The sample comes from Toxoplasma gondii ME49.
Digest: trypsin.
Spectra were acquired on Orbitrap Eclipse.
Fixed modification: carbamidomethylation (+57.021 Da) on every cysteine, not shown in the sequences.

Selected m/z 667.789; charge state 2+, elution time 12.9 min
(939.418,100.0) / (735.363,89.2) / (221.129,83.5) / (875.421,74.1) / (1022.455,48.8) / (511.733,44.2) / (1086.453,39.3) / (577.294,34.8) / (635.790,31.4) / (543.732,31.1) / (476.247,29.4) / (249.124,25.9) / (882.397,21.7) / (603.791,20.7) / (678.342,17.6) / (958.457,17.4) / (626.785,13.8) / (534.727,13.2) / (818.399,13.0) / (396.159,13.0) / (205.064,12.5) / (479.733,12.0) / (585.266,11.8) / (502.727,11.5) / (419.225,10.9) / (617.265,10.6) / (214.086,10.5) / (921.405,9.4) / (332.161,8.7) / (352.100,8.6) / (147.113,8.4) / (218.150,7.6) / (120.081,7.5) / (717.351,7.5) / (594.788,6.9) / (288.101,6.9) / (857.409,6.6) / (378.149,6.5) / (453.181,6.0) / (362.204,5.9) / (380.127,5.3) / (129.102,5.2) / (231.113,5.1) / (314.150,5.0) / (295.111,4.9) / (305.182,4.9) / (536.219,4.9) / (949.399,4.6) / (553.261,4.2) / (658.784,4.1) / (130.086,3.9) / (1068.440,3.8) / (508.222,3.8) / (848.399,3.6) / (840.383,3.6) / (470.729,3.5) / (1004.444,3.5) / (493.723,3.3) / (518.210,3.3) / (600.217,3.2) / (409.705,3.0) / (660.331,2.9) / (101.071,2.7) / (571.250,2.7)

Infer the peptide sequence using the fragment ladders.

The precursor's neutral mass is 1333.563 Da, given m/z 667.789 and charge 2+.

Reading from the C-terminal end, the y series starts at water plus a proton (19.018):
y1 147.113: +128.095 = K
y2 218.150: +71.037 = A
y3 305.182: +87.032 = S
y4 362.204: +57.022 = G
y5 419.225: +57.021 = G
y6 476.247: +57.022 = G
y7 577.294: +101.047 = T
y8 678.342: +101.048 = T
y9 735.363: +57.021 = G
y10 882.397: +147.034 = M(+15.99)
y11 939.418: +57.021 = G
y12 1086.453: +147.035 = M(+15.99)
Remaining mass between the last y ion and MH+: 248.12 = a gap that may be F + T (this step gives no order)

We read the b series from the N-terminus, starting from a proton (1.007):
b2 249.124: +248.117 = a gap that may be F + T (this step gives no order)
b3 396.159: +147.035 = M(+15.99)
b4 453.181: +57.022 = G
b5 600.217: +147.036 = M(+15.99)

Partial sequence: [gap 248.117]M(ox)GM(ox)GTTGGGSAK.

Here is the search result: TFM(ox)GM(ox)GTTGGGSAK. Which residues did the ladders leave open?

TF accounts for the 248.117 gap (calc. 248.116).
Total: 1333.564 Da calculated, 1333.563 Da from the precursor.

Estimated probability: 0.99
Fragment assignments: 120.08 [imm. F], 129.10 [y1-H2O], 130.09 [y1-NH3], 147.11 [y1], 205.06 [internal M(ox)G], 218.15 [y2], 221.13 [a2], 231.11 [b2-H2O], 249.12 [b2], 295.11 [internal FM(ox)], 305.18 [y3], 332.16 [b3-CH4SO], 352.10 [internal M(ox)GM(ox)], 362.20 [y4], 378.15 [b3-H2O], 396.16 [b3], 419.23 [y5], 453.18 [b4], 476.25 [y6], 511.73 [y12-CH4SO^2], 534.73 [y12-H2O^2], 536.22 [b5-CH4SO], 543.73 [y12^2], 577.29 [y7], 585.27 [y13-CH4SO^2], 600.22 [b5], 617.27 [y13^2], 635.79 [precursor-CH4SO^2], 658.78 [precursor-H2O^2], 660.33 [y8-H2O], 678.34 [y8], 717.35 [y9-H2O], 735.36 [y9], 818.40 [y10-CH4SO], 875.42 [y11-CH4SO], 882.40 [y10], 921.41 [y11-H2O], 939.42 [y11], 1022.46 [y12-CH4SO], 1068.44 [y12-H2O], 1086.45 [y12]